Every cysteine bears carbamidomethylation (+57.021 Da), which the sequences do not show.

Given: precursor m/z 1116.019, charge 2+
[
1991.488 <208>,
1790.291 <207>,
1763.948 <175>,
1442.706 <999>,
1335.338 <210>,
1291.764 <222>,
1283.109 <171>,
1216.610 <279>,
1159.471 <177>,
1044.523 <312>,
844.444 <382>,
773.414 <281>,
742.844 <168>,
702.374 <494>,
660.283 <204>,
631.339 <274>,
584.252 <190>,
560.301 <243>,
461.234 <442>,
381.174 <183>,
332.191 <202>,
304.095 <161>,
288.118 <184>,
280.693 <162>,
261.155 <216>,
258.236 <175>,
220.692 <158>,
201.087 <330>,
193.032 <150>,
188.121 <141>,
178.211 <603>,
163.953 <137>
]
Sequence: GVAESTDEPETAAEAAAAVEAGGK (prob. 0.99)
PTMs: none | Molecular formula: C91H147N25O40 | Protein match: Protein translocase subunit SecE (secE, I7G5B1) | Taxon: Mycolicibacterium smegmatis | Measured neutral mass: 2230.023 Da | Order taken from the database: G1-D7, P9-E10, T11-A12, A13-E14, G22-K24
Interpreted peaks: 1442.706: y16; 702.374: y8; 461.234: y5; 844.444: y10; 201.087: int. AE; 1044.523: y12; 773.414: y9; 1216.610: y14; 631.339: y7; 560.301: y6; 261.155: y3; 660.283: b7; 332.191: y4; 288.118: int. AES

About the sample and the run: Species of origin: Mycolicibacterium smegmatis. Recorded for this sample: material: cells; genotype: wild type (untagged); time: stationary phase (24 h); medium: Middlebrook 7H9 with 0.2% glycerol and 0.05% Tween 80; extract: anti-FLAG immunoprecipitation eluate. enzyme=trypsin. Mass spectrometer: Orbitrap Fusion Lumos. Fragmentation method: HCD.